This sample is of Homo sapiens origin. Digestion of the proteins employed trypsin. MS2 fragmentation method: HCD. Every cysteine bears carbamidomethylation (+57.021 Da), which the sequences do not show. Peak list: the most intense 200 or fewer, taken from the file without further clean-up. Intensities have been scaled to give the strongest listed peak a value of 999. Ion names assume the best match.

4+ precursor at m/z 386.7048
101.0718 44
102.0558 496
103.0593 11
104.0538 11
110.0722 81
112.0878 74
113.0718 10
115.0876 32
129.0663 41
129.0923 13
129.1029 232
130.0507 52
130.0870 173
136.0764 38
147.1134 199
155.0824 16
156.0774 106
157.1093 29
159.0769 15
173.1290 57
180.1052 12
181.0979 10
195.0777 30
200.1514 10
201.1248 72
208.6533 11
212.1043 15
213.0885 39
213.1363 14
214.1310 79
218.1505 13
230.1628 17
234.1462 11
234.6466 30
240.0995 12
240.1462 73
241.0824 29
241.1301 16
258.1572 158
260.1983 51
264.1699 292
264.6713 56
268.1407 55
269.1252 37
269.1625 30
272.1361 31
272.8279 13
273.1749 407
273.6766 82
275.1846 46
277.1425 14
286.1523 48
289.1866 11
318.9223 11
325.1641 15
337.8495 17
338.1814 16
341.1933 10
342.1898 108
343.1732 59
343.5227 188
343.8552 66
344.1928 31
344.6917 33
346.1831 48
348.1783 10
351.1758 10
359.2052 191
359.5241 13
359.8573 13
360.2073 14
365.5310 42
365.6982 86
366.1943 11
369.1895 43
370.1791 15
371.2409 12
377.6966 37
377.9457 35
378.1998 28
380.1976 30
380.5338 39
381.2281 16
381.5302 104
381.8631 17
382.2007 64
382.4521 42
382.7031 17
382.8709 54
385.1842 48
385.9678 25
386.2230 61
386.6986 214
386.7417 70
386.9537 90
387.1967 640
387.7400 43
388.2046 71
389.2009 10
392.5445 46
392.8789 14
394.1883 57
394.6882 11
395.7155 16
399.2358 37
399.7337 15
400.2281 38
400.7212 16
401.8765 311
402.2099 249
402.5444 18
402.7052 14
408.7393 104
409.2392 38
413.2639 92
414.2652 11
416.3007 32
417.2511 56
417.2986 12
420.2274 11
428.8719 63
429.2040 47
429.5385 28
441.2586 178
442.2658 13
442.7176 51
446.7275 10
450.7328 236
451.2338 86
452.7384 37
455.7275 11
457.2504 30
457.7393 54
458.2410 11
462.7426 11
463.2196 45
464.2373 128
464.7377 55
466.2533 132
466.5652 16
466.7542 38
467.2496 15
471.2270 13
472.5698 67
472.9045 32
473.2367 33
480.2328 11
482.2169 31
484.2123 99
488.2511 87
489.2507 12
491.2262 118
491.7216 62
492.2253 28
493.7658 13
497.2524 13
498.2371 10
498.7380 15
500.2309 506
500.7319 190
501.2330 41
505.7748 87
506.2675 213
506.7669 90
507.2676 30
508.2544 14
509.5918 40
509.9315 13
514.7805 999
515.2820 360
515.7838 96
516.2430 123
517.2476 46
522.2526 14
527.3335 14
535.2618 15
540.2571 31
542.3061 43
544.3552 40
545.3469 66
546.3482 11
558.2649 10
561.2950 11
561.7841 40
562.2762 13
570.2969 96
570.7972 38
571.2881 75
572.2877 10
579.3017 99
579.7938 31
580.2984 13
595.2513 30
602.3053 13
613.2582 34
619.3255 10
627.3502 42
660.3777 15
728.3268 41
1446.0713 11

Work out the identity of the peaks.
y1 +K at 147.1134, y2 +L at 260.1983, y3 +R at 416.3007, y3++ at 208.6533, y4 +E at 545.3469, y4++ at 273.1749, y6++ +RD at 408.7393, y6+++ at 272.8279, y7++ +D at 466.2533, y8++ +P at 514.7805, y8+++ at 343.5227, y9++ +E at 579.3017, b2 +RT at 258.1572, b4 +EE at 516.2430, b6 +PD at 728.3268, b7++ +R at 442.7176, b8++ +D at 500.2309, b10+++ +ER at 428.8719, b11+++ +L at 466.5652, y1-H2O at 129.1029, y1-NH3 at 130.0870, y4-H2O at 527.3335, y4-H2O++ at 264.1699, y6-NH3++ at 400.2281, y7-H2O++ at 457.2504, y7-NH3++ at 457.7393, y8-H2O++ at 505.7748, y8-NH3++ at 506.2675, y9-H2O++ at 570.2969, b2-H2O at 240.1462, b2-NH3 at 241.1301, b3-H2O at 369.1895, b4-H2O at 498.2371, b8-H2O++ at 491.2262, b8-NH3++ at 491.7216, a2 at 230.1628, a3 at 359.2052, a4 at 488.2511, parent-H2O++++ at 382.2007, internal PD at 213.0885, internal ER-H2O at 268.1407, internal DR at 272.1361, internal ER at 286.1523, internal ERL-H2O at 381.2281, internal ERL at 399.2358, internal PDRDE at 613.2582, immonium E at 102.0558, immonium R-NH3 at 112.0878, immonium E isotope at 103.0593, y4-H2O++ isotope at 264.6713, y4++ isotope at 273.6766, y8+++ isotope at 343.8552, y8+++ 2nd isotope at 344.1928, a3 isotope at 360.2073, parent-H2O++++ isotope at 382.4521, parent-H2O++++ 2nd isotope at 382.7031, y6++ isotope at 409.2392, b10+++ isotope at 429.2040, b10+++ 2nd isotope at 429.5385, y7-NH3++ isotope at 458.2410, y7++ isotope at 466.7542, a4 isotope at 489.2507, b8-NH3++ isotope at 492.2253, b8++ isotope at 500.7319, b8++ 2nd isotope at 501.2330, y8-NH3++ isotope at 506.7669, y8-NH3++ 2nd isotope at 507.2676, y8++ isotope at 515.2820, y8++ 2nd isotope at 515.7838, b4 isotope at 517.2476, y4 isotope at 546.3482, y9-H2O++ isotope at 570.7972

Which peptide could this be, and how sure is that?
RTEEPDRDERLK
Match probability: 99%

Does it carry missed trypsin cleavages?
Yes: after R1, R7 and R10 (3 in all).

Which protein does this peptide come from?
Luc7-like protein 3 (LUC7L3, O95232), residues 237 to 248.

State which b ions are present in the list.
b2, b4, b6, b7, b8, b10 and b11.

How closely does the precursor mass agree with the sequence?
The m/z calculates to 386.7010, so the error is +9.7 ppm.